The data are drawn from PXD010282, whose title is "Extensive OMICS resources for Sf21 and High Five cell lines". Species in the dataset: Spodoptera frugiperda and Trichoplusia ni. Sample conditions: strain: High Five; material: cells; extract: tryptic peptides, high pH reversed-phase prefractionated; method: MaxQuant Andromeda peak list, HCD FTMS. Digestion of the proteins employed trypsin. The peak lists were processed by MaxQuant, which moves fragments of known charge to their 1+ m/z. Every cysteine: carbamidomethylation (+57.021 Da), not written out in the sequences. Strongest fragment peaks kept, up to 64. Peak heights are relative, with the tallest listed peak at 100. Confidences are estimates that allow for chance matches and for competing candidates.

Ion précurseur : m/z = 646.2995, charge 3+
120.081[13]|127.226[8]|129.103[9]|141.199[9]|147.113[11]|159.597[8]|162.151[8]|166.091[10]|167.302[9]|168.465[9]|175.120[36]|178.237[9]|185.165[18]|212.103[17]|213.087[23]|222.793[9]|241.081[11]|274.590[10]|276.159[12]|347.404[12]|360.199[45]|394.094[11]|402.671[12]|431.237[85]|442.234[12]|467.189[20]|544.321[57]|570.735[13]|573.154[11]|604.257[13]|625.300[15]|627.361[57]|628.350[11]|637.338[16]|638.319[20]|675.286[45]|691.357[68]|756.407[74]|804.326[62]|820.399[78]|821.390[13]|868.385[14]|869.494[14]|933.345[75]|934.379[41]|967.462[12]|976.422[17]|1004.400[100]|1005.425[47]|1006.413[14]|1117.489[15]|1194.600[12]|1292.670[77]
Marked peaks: 175.120 is y1 +R; 360.199 is y3 +NA; 431.237 is y4 +A; 544.321 is y5 +L; 691.357 is y6 +M[Oxidation]; 820.399 is y7 +E; 604.257 is b5; 675.286 is b6 +A; 804.326 is b7 +E; 402.671 is b7^2; 467.189 is b8^2 +E; 1004.400 is b9 +A; 1117.489 is b10 +L; 627.361 is y6-CH4SO; 976.422 is a9
Top hit: SRDMNAEEALEM[Oxidation]LANAR, very high, 99%
Chemical formula: C76H129N25O30S2; Calculated mass: 1935.8779 Da; Matched intensity: 50%; Backbone bonds with an ion: 11 of 16; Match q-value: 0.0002; Precursor neutral mass: 1935.877 Da